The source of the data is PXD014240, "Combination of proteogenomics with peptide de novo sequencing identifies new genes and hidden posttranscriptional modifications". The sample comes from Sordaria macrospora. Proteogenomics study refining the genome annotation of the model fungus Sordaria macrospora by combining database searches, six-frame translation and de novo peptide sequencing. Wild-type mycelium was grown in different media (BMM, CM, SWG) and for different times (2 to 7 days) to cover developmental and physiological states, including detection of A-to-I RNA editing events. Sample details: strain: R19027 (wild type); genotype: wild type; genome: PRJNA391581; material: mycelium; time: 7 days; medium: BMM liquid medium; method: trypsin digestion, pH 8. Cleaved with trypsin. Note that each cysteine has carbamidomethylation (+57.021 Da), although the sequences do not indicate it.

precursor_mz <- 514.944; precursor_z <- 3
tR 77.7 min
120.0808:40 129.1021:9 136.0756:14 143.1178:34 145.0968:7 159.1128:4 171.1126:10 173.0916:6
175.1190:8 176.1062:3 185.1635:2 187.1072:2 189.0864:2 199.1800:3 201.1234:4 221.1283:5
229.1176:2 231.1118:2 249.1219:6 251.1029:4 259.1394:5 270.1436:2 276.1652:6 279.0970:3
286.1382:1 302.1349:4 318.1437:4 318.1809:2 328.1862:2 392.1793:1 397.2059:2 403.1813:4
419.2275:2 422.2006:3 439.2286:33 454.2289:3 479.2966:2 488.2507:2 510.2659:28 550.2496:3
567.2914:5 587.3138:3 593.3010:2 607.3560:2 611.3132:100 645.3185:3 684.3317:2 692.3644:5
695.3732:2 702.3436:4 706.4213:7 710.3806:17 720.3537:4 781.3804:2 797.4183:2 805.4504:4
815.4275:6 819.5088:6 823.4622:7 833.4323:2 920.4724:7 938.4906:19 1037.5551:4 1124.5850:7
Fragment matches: y1 +R at 175.12, y2 +T at 276.17, y3 +Y at 439.23, y4 +A at 510.27, y5 +T at 611.31, y6 +V at 710.38, y7 +L at 823.46, y8 +D at 938.49, y9 +V at 1037.56, y10 +S at 1124.59, b2 +GL at 171.11, b3 +F at 318.18, b4 +T at 419.23, b7 +SVD at 720.35, b8 +L at 833.43, y2-17 at 259.14, y3-17 at 422.20, y5-18 at 593.30, y6-18 at 692.36, y7-18 at 805.45, y8-18 at 920.47, b5-18 at 488.25, b6-18 at 587.31, b7-18 at 702.34, b8-18 at 815.43, a2 at 143.12, internal-TA-28 at 145.10, internal-SV-28 at 159.11, internal-TA at 173.09, internal-SV at 187.11, internal-TS at 189.09, internal-VT at 201.12, internal-FT-28 at 221.13, internal-DL at 229.12, internal-FT-18 at 231.11, internal-FT at 249.12, internal-SVD at 302.13, internal-VDL at 328.19, internal-TSVD at 403.18, immonium F at 120.08, immonium Y at 136.08
Shortlist:
1. GLFTSVDLVTAYTR | 0.99
Modified residues: none
Monoisotopic mass: 1541.8090 Da
Share of listed intensity explained: 85%
From protein: Amidase domain-containing protein (SMACR_00502, A0A8S9A442)
Residues: 59-72
Observed mass: 1541.810 Da
Stretches of unproven order: G1-L2